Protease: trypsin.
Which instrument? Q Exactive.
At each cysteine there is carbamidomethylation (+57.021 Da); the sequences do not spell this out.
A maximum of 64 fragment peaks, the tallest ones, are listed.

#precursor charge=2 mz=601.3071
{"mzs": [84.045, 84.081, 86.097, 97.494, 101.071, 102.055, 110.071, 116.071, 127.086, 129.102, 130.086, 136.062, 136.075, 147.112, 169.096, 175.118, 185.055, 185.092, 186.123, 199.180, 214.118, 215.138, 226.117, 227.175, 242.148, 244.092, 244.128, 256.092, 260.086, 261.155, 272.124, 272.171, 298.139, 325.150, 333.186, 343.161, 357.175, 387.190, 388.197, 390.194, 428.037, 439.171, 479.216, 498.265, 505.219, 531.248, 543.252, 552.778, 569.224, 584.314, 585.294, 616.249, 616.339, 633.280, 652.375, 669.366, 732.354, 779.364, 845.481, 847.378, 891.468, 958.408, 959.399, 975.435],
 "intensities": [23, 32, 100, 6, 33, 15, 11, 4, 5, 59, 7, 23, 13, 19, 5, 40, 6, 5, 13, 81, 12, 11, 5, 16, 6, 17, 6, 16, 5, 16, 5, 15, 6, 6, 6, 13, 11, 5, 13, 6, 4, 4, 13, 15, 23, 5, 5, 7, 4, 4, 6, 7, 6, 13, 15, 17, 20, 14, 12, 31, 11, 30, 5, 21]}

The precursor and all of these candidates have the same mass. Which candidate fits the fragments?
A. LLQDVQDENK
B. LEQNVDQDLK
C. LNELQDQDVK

A. Number of matched b and y ions: 9 for A, 2 for B and 3 for C.

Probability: 99%
Labelled peaks: 84.045 = Imm-E-H2O | 84.081 = Imm-K-NH3 | 86.097 = Imm-L/I | 101.071 = Imm-Q | 102.055 = Imm-E | 129.102 = y1-H2O | 130.086 = y1-NH3 | 147.112 = y1 | 199.180 = a2 | 227.175 = b2 | 242.148 = int(LQ) | 244.092 = int(QD) | 244.128 = y2-NH3 | 261.155 = y2 | 343.161 = int(QDV) | 357.175 = int(LQD) | 390.194 = y3 | 479.216 = y8-H2O(2+) | 505.219 = y4 | 616.249 = y5-NH3 | 633.280 = y5 | 732.354 = y6 | 847.378 = y7 | 958.408 = y8-NH3 | 975.435 = y8